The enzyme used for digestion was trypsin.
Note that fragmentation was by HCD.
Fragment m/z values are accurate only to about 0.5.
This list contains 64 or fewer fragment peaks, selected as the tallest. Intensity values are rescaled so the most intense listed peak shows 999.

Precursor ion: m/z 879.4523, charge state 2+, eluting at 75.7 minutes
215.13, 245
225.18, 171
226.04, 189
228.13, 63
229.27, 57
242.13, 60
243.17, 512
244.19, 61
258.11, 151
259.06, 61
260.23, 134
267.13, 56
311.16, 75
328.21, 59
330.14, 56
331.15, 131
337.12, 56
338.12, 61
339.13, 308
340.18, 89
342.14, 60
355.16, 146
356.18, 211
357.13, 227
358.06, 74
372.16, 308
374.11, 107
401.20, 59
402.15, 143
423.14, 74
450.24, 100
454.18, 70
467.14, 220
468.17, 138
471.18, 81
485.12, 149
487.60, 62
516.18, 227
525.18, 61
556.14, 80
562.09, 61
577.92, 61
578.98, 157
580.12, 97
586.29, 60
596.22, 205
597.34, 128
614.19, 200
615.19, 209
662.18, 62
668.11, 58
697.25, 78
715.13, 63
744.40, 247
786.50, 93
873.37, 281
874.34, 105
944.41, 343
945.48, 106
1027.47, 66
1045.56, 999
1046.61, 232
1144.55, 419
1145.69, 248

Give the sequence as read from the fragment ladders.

For precursor m/z 879.4523 and charge 2+: neutral mass 1756.890 Da.

Reading from the C-terminal end, the y series starts at water plus a proton (19.018):
y2 260.23: +241.21 = a gap (could be K/Q + L/I, in either order)
y3 331.15: +70.92 = A
y4 402.15: +71.00 = A
y5 516.18: +114.03 = N
y6 615.19: +99.01 = V
y7 744.40: +129.21 = E
y8 873.37: +128.97 = E
y9 944.41: +71.04 = A
y10 1045.56: +101.15 = T
y11 1144.55: +98.99 = V
Beyond the last y ion, up to the whole peptide (MH+): 613.35 = a stretch that the mass alone does not identify

b ions read from the N-terminal end; the starting point is a proton (1.007):
b2 243.17: +242.16 = a gap (could be E + L/I, or K/Q + N, in either order)
b3 357.13: +113.96 = N
b4 485.12: +127.99 = K/Q
b5 614.19: +129.07 = E

Result: {242.16}N(K/Q)EVTAEEVNAA{241.21}, incomplete where a mass is shown.

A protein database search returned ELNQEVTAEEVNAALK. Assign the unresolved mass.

Gap 242.16 -> EL (242.127)
Gap 241.21 -> LK (241.179)
Whole peptide: calculated 1756.884 Da, measured 1756.890.

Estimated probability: 99%
Annotation: y2 260.23; y3 331.15; y4 402.15; y5 516.18; y6 615.19; y7 744.40; y8 873.37; y9 944.41; y10 1045.56; y11 1144.55; b2 243.17; b3 357.13; b4 485.12; b5 614.19; y2-H2O 242.13; y10-H2O 1027.47; b2-H2O 225.18; b2-NH3 226.04; b3-H2O 339.13; b4-H2O 467.14; b5-H2O 596.22; a2 215.13; a5 586.29; b3 isotope 358.06; y8 isotope 874.34; y9 isotope 945.48; y10 isotope 1046.61; y11 isotope 1145.69